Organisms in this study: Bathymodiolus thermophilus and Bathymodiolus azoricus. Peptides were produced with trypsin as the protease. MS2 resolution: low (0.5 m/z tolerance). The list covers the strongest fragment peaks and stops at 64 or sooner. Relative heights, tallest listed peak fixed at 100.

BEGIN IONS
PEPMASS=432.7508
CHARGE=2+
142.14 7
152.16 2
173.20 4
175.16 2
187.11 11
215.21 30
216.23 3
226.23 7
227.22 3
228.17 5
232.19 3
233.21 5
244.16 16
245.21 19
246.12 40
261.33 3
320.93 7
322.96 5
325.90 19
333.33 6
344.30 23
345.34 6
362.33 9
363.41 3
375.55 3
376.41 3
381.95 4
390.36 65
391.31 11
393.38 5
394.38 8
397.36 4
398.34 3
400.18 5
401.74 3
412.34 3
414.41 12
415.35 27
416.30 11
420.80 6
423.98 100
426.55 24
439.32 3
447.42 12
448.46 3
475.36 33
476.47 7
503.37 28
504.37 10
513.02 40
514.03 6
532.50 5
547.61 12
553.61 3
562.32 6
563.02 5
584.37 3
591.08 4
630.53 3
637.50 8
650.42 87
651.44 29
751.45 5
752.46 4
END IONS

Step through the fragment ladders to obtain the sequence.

Precursor (2+) at m/z 432.7508: neutral mass 863.487 Da.

y ladder (C-terminus first), start = water + proton (19.018):
y1 175.16: +156.14 = R
y2 232.19: +57.03 = G
y3 333.33: +101.14 = T
y4 390.36: +57.03 = G
y5 503.37: +113.01 = L/I
y6 650.42: +147.05 = F
y7 751.45: +101.03 = T
From the final y ion to the whole peptide (MH+): 113.04 = L/I

b ions, from the N-terminus, starting at a proton (1.007):
b2 215.21: +214.20 = a mass that would fit D + V, or L/I + T
b3 362.33: +147.12 = F
b4 475.36: +113.03 = L/I
b5 532.50: +57.14 = G
From the last b ion to the whole peptide (MH+ - H2O): 313.98 = a mass that would fit K/Q + W

Peptide matched to the spectrum: LTFIGTGR, computed mass 863.487 Da. The mass differences alone cannot distinguish L from I.

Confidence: 99%
Matched peaks: 175.16 y1, 187.11 a2, 215.21 b2, 232.19 y2, 325.90 y6(2+), 333.33 y3, 344.30 b3-H2O, 362.33 b3, 390.36 y4, 391.31 y4 isotope, 423.98 prec-H2O(2+), 475.36 b4, 476.47 b4 isotope, 503.37 y5, 504.37 y5 isotope, 532.50 b5, 650.42 y6, 651.44 y6 isotope, 751.45 y7